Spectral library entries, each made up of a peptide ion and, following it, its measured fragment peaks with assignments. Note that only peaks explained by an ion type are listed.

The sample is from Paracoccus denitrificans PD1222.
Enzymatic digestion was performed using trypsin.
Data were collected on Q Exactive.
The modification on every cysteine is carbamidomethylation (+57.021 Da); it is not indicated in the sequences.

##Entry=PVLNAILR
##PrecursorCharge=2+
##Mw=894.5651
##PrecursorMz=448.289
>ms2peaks
70.066/100 [imm. P]
72.082/13 [imm. V]
86.097/51 [imm. L/I]
112.088/1 [imm. R-NH3]
169.134/69 [a_2]
175.119/13 [y_1]
185.130/2 [internal AI]
186.088/2 [internal NA]
197.129/35 [b_2]
271.177/2 [y_2-NH3]
288.203/2 [y_2]
299.172/5 [internal LNA]
310.212/1 [b_3]
412.256/2 [internal LNAI]
472.324/6 [y_4]
569.341/2 [y_5-NH3]
586.368/17 [y_5]
699.451/51 [y_6]
798.521/15 [y_7]
Match probability: 0.99

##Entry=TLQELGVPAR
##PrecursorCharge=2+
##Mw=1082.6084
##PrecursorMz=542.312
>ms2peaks
84.045/9 [imm. E-H2O]
86.097/100 [imm. L/I]
101.072/21 [imm. Q]
102.055/4 [imm. E]
112.088/2 [imm. R-NH3]
129.102/12 [internal GV-CO]
141.102/4 [internal PA-CO]
143.118/5 [internal LG-CO]
157.097/2 [internal GV]
158.092/1 [y_1-NH3]
169.097/4 [internal PA]
171.113/9 [internal LG]
175.119/17 [y_1]
187.144/42 [a_2]
215.139/18 [b_2]
230.115/2 [internal QE-CO]
240.097/2 [internal QE-H2O]
242.150/5 [internal LQ]
243.134/10 [internal EL]
258.109/9 [internal QE]
270.182/11 [internal LGV]
326.182/6 [y_3-NH3]
343.209/23 [y_3]
371.191/2 [internal LQE]
426.241/7 [y_8-H2O 2+]
442.277/3 [y_4]
472.241/2 [b_4]
499.300/26 [y_5]
612.383/15 [y_6]
852.458/4 [y_8-NH3]
869.483/12 [y_8]
Match probability: 0.99

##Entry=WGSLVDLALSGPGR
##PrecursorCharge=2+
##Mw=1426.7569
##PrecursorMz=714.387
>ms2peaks
157.134/6 [internal LA-CO]
159.092/76 [imm. W]
173.129/9 [internal SL-CO]
175.120/16 [y_1]
185.128/6 [internal LA]
201.123/11 [internal SL]
216.115/2 [a_2]
240.136/10 [internal GSL-H2O]
244.109/29 [b_2]
258.145/7 [internal GSL]
298.214/6 [internal LAL]
312.168/2 [y_3-NH3]
313.129/26 [b_3-H2O]
328.188/3 [internal LVD]
329.189/10 [y_3]
331.140/54 [b_3]
357.214/3 [internal GSLV]
369.188/6 [y_4-NH3]
386.216/28 [y_4]
415.219/2 [internal SLVD]
416.228/11 [a_4]
426.214/14 [b_4-H2O]
444.224/7 [b_4]
473.247/36 [y_5]
543.293/6 [b_5]
586.331/35 [y_6]
640.314/2 [b_6-H2O]
657.368/59 [y_7]
770.452/42 [y_8]
824.438/2 [b_8-H2O]
885.480/100 [y_9]
984.547/59 [y_10]
1097.632/20 [y_11]
1241.683/22 [y_13]
Match probability: 0.99

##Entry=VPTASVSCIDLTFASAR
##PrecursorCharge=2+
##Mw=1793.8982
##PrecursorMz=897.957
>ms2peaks
169.134/22 [a_2]
171.113/4 [internal PT-CO]
173.092/3 [internal TA]
175.119/13 [y_1]
181.098/9 [internal PT-H2O]
187.109/3 [internal SV]
197.129/20 [b_2]
199.108/13 [internal PT]
229.118/2 [internal ID]
246.157/3 [y_2]
252.134/23 [internal PTA-H2O]
270.145/20 [internal PTA]
298.177/11 [b_3]
333.189/12 [y_3]
341.219/12 [a_4]
351.204/9 [b_4-H2O]
357.176/14 [internal PTAS]
369.214/13 [b_4]
404.226/9 [y_4]
428.254/4 [a_5]
438.235/28 [b_5-H2O]
456.244/19 [b_5]
527.323/4 [a_6]
537.302/15 [b_6-H2O]
551.294/9 [y_5]
555.314/3 [b_6]
642.346/3 [b_7]
652.342/11 [y_6]
765.426/21 [y_7]
839.426/3 [y_16-H2O 2+]
848.417/11 [y_16 2+]
880.456/33 [y_8]
889.446/3 [precursor-NH3 2+]
993.535/18 [y_9]
1153.568/27 [y_10]
1240.601/100 [y_11]
1339.664/27 [y_12]
1426.703/39 [y_13]
1497.730/24 [y_14]
1598.788/27 [y_15]
Match probability: 0.99